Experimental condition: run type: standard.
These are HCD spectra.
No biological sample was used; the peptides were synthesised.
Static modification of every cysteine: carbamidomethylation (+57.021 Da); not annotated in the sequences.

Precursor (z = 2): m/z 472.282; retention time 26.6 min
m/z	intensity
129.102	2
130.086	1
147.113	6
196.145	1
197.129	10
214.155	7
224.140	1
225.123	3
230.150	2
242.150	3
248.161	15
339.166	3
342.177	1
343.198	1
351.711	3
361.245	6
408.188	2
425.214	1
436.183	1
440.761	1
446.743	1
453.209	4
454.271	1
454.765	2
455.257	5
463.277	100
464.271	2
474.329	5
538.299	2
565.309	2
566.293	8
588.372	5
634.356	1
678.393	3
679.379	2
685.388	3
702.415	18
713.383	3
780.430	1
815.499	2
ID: QINNLITK 99%
Chemical formula: C41H74N12O13
Matched intensity: 86%
Bond coverage: 7 of 7
Residues whose order the peaks leave open: none
Annotation:
mz,ion
463.277,prec-H2O^2
702.415,y6
248.161,y2
566.293,b5-NH3
214.155,a2
361.245,y3
147.113,y1
474.329,y4
588.372,y5
453.209,b4-NH3
225.123,b2-NH3
351.711,y6^2
685.388,y6-NH3
678.393,b6-H2O
339.166,b3-NH3
242.150,b2
679.379,b6-NH3
129.102,y1-H2O
815.499,y7
565.309,b5-H2O
230.150,y2-H2O
224.140,b2-H2O
130.086,y1-NH3
343.198,y6-NH3^2
342.177,int INN
780.430,b7-NH3